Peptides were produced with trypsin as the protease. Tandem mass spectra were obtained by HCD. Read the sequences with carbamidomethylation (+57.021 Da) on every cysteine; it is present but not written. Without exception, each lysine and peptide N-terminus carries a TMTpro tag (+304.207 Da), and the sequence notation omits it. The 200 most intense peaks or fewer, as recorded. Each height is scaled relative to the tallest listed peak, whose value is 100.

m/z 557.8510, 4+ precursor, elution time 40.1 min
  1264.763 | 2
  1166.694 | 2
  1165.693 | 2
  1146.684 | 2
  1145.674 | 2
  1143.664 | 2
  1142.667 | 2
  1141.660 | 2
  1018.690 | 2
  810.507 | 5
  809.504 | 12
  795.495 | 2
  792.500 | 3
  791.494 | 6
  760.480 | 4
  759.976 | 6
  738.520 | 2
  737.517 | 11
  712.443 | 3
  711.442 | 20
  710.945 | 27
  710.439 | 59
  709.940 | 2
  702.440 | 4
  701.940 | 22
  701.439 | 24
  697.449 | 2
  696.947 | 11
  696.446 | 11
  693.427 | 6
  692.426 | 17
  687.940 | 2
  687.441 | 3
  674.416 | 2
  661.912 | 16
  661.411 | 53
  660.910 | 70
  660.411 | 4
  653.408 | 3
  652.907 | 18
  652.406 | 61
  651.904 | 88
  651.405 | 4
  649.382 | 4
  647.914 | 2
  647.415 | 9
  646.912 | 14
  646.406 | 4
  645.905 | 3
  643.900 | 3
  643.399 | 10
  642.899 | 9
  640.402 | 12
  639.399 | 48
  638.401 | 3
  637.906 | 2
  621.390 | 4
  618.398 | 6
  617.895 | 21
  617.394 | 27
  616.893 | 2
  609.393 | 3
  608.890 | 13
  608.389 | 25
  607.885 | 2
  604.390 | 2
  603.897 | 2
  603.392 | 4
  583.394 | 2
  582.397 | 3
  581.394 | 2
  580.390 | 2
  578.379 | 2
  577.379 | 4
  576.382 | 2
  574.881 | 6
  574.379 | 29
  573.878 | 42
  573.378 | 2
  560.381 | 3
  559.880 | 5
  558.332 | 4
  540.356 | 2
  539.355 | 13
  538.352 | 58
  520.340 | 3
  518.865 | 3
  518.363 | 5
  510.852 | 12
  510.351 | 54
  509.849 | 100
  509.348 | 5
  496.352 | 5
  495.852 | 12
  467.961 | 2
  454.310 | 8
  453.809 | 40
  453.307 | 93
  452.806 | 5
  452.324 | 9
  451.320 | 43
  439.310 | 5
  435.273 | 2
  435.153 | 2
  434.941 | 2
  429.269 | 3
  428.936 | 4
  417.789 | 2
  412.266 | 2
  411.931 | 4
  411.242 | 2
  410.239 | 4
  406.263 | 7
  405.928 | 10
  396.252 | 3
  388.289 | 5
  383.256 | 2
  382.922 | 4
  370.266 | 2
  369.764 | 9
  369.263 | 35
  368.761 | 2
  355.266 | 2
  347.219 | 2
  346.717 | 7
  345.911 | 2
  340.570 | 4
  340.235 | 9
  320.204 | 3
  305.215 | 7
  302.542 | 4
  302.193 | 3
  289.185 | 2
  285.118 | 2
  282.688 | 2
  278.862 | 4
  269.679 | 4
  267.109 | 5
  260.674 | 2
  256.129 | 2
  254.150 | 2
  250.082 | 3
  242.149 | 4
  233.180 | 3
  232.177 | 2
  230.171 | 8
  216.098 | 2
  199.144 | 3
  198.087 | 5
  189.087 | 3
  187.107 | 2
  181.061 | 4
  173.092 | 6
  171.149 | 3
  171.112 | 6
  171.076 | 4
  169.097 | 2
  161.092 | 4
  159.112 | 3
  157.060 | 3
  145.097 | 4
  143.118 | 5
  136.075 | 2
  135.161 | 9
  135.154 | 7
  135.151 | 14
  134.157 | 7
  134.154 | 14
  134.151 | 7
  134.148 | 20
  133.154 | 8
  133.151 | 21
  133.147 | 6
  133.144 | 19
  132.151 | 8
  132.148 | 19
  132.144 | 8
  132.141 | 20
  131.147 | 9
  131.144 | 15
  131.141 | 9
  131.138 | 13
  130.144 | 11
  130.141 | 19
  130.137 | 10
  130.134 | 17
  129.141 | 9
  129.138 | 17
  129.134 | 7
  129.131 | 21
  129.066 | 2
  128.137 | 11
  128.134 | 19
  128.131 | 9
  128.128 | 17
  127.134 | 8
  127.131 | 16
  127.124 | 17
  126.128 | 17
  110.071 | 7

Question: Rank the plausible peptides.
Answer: KPALQSSVVATSK
ID confidence: 99%
Next best: nothing close

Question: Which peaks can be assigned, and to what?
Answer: 126.128 = tag reporter, 127.124 = tag reporter, 127.131 = tag reporter, 127.134 = tag reporter, 128.128 = tag reporter, 128.131 = tag reporter, 128.134 = tag reporter, 128.137 = tag reporter, 129.131 = tag reporter, 129.134 = tag reporter, 129.138 = tag reporter, 129.141 = tag reporter, 130.134 = tag reporter, 130.137 = tag reporter, 130.141 = tag reporter, 130.144 = tag reporter, 131.138 = tag reporter, 131.141 = tag reporter, 131.144 = tag reporter, 131.147 = tag reporter, 132.141 = tag reporter, 132.144 = tag reporter, 132.148 = tag reporter, 132.151 = tag reporter, 133.144 = tag reporter, 133.147 = tag reporter, 133.151 = tag reporter, 133.154 = tag reporter, 134.148 = tag reporter, 134.151 = tag reporter, 134.154 = tag reporter, 134.157 = tag reporter, 135.151 = tag reporter, 135.154 = tag reporter, 135.161 = tag reporter, 143.118 = int VA-CO, 145.097 = int AT-CO, 159.112 = int SV-CO, 161.092 = int TS-CO, 169.097 = int PA, 171.076 = int TS-H2O, 171.112 = int VA, 171.149 = int VV-CO, 173.092 = int AT, 187.107 = int SV, 189.087 = int TS, 198.087 = int QS-H2O, 199.144 = int VV, 216.098 = int QS, 242.149 = int LQ, 260.674 = y2-H2O++, 269.679 = y2++, 305.215 = whole tag, 320.204 = y3++, 346.717 = y4-H2O++, 347.219 = y4-H2O++ isotope, 369.263 = b1++, 369.764 = b1++ isotope, 370.266 = b1++ 2nd isotope, 396.252 = y5-H2O++, 410.239 = int PALQ, 411.242 = int PALQ isotope, 417.789 = b2++, 451.320 = y1, 452.324 = y1 isotope, 453.307 = b3++, 453.809 = b3++ isotope, 454.310 = b3++ 2nd isotope, 509.849 = b4++, 510.351 = b4++ isotope, 510.852 = b4++ 2nd isotope, 520.340 = y2-H2O, 538.352 = y2, 539.355 = y2 isotope, 540.356 = y2 2nd isotope, 573.878 = b5++, 574.379 = b5++ isotope, 574.881 = b5++ 2nd isotope, 608.389 = b6-H2O++, 608.890 = b6-H2O++ isotope, 609.393 = b6-H2O++ 2nd isotope, 617.394 = b6++, 617.895 = b6++ isotope, 618.398 = b6++ 2nd isotope, 621.390 = y3-H2O, 639.399 = y3, 640.402 = y3 isotope, 651.904 = b7-H2O++, 652.406 = b7-H2O++ isotope, 652.907 = b7-H2O++ 2nd isotope, 653.408 = b7-H2O++ 3rd isotope, 660.910 = b7++, 661.411 = b7++ isotope, 661.912 = b7++ 2nd isotope, 692.426 = y4-H2O, 693.427 = y4-H2O isotope, 701.439 = b8-H2O++, 701.940 = b8-H2O++ isotope, 702.440 = b8-H2O++ 2nd isotope, 710.439 = y4, 711.442 = y4 isotope, 712.443 = y4 2nd isotope, 737.517 = b1, 738.520 = b1 isotope, 759.976 = b9++, 760.480 = b9++ isotope, 791.494 = y5-H2O, 792.500 = y5-H2O isotope, 795.495 = b10++, 809.504 = y5, 810.507 = y5 isotope, 1018.690 = b4

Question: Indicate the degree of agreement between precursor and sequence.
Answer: The mass error is +1.2 ppm, as the calculated m/z is 557.8503.